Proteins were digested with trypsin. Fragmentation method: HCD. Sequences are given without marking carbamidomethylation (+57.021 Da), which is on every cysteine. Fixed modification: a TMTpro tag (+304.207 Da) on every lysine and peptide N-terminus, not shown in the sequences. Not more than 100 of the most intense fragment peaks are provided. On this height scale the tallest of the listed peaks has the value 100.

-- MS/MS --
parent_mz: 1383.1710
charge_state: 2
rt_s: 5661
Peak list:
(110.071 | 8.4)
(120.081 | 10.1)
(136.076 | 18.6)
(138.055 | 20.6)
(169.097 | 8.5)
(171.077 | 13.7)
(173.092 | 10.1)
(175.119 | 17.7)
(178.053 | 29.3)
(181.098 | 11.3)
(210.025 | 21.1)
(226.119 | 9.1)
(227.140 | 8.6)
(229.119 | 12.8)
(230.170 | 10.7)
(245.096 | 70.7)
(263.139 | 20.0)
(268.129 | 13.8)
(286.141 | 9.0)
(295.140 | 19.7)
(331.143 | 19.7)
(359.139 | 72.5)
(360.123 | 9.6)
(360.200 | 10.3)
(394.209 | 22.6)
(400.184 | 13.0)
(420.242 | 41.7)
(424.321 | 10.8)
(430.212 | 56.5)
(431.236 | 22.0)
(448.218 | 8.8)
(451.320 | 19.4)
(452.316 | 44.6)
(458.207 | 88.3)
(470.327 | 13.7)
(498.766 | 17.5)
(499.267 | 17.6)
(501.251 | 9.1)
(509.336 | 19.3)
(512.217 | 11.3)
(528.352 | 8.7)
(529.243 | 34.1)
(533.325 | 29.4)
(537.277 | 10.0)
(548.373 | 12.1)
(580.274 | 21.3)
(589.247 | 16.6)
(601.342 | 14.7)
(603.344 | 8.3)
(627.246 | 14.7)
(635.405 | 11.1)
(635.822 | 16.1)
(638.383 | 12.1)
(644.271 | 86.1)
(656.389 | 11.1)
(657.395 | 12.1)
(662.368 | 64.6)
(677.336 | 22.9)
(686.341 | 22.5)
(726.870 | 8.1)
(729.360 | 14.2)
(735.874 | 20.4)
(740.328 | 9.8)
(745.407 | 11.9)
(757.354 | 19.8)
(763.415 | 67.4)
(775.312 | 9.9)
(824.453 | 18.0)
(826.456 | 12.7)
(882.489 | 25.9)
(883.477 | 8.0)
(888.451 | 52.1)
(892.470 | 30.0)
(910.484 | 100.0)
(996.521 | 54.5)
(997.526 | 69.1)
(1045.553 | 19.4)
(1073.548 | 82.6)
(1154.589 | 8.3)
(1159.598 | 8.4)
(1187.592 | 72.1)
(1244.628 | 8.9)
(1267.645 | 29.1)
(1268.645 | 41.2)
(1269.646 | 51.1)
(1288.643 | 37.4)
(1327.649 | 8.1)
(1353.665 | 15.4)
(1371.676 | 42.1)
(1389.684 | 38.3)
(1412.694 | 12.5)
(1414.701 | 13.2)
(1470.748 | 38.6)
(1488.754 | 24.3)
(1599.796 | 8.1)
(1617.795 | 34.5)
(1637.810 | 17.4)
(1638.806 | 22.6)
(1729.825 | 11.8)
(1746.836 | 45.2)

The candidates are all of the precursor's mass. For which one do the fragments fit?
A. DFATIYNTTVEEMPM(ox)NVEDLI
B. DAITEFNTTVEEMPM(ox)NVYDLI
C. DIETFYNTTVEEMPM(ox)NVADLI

Choice C (DIETFYNTTVEEMPM(ox)NVADLI).

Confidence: firm, 98%
Fragment matches:
| m/z | ion |
|---|---|
| 120.081 | imm F |
| 136.076 | imm Y |
| 286.141 | internal VAD |
| 359.139 | internal PM(ox)N |
| 400.184 | internal NVAD |
| 420.242 | b1 |
| 458.207 | internal PM(ox)NV |
| 529.243 | internal PM(ox)NVA |
| 533.325 | b2 |
| 644.271 | internal PM(ox)NVAD |
| 662.368 | b3 |
| 745.407 | b4-H2O |
| 763.415 | b4 |
| 824.453 | y8-CH4SO |
| 882.489 | a5 |
| 888.451 | y8 |
| 892.470 | b5-H2O |
| 910.484 | b5 |
| 1045.553 | a6 |
| 1073.548 | b6 |
| 1159.598 | a7 |
| 1187.592 | b7 |
| 1288.643 | b8 |
| 1371.676 | b9-H2O |
| 1389.684 | b9 |
| 1470.748 | b10-H2O |
| 1488.754 | b10 |
| 1599.796 | b11-H2O |
| 1617.795 | b11 |
| 1729.825 | b12-NH3 |
| 1746.836 | b12 |